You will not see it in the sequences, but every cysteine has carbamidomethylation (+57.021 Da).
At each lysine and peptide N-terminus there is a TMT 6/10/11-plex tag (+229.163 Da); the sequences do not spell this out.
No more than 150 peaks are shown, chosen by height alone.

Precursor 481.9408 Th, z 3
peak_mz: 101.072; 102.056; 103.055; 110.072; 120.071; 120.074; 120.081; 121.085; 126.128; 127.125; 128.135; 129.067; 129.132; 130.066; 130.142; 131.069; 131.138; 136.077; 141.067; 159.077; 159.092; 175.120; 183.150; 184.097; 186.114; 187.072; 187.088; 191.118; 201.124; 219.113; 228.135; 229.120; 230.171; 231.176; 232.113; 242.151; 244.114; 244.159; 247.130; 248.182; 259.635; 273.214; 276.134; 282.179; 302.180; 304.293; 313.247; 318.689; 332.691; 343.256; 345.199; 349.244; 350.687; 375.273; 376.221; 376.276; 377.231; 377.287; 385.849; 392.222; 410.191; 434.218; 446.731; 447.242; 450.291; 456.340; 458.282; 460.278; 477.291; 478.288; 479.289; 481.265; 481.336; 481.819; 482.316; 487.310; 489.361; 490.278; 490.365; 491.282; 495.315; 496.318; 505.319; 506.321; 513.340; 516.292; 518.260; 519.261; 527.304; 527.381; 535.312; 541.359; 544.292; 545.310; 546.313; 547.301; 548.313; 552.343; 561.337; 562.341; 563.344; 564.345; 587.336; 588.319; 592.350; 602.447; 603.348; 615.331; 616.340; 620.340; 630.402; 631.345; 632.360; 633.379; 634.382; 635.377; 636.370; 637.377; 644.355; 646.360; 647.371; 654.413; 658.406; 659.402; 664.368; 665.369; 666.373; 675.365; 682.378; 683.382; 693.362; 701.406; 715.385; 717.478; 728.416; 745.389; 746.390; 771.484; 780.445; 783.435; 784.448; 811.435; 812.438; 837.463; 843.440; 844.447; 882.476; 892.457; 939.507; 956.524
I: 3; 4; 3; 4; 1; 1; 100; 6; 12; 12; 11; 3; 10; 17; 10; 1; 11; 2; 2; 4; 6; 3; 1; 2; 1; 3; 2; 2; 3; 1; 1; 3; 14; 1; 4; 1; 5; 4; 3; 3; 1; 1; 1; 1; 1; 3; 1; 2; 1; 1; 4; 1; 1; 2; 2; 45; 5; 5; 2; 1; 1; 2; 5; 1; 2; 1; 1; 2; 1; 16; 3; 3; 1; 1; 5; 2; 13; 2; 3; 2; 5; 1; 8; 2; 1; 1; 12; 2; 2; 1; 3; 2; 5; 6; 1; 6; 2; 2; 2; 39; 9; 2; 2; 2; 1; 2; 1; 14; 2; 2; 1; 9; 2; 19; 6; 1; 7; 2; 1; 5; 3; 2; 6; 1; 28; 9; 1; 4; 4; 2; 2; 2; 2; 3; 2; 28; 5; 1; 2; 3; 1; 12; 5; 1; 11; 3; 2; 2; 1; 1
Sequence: FTWFAGEK
P(correct): 99%
PTMs: only the fixed ones
Chemical formula: C65[13C]8H104N12[15N]2O16
Calculated monoisotopic mass: 1442.7964 Da
Intensity explained: 59%
Backbone bonds with an ion: 6 of 7
Protein's organism: Rattus norvegicus
Observed mass: 1442.801 Da
Residues the ladder does not order: F1-T2
Fragment matches: 120.08 -> immonium F; 376.28 -> y1; 562.34 -> y3; 664.37 -> b3; 633.38 -> y4; 478.29 -> b2; 230.17 -> whole tag; 811.44 -> b4; 127.13 -> reporter ion; 126.13 -> reporter ion; 128.14 -> reporter ion; 131.14 -> reporter ion; 129.13 -> reporter ion; 130.14 -> reporter ion; 665.37 -> b3 iso1; 563.34 -> y3 iso1; 505.32 -> y2; 636.37 -> a3; 545.31 -> y3-NH3; 121.09 -> immonium F iso1; 159.09 -> immonium W; 634.38 -> y4 iso1; 646.36 -> b3-H2O; 812.44 -> b4 iso1; 159.08 -> internal GE-CO; 102.06 -> immonium E; 244.16 -> y2-H2O++; 101.07 -> internal AG-CO; 479.29 -> b2 iso1; 129.07 -> internal AG; 187.07 -> internal GE; 460.28 -> b2-H2O; 191.12 -> internal FA-CO; 780.45 -> y5; 637.38 -> a3 iso1; 487.31 -> y2-H2O; 882.48 -> b5; 450.29 -> a2; 564.35 -> y3 iso2; 506.32 -> y2 iso1; 546.31 -> y3-NH3 iso1; 219.11 -> internal FA; 349.24 -> a1; 666.37 -> b3 iso2; 231.18 -> whole tag iso1; 276.13 -> internal FAG

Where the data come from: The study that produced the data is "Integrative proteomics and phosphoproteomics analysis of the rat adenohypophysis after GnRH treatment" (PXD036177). Sample organism: Rattus norvegicus. Sample details: material: adenohypophysis; multiplexed conditions: negative control and GnRH (gonadorelin) treated. Proteins were digested with trypsin. Fragment spectra were generated by HCD and measured on Q Exactive HF.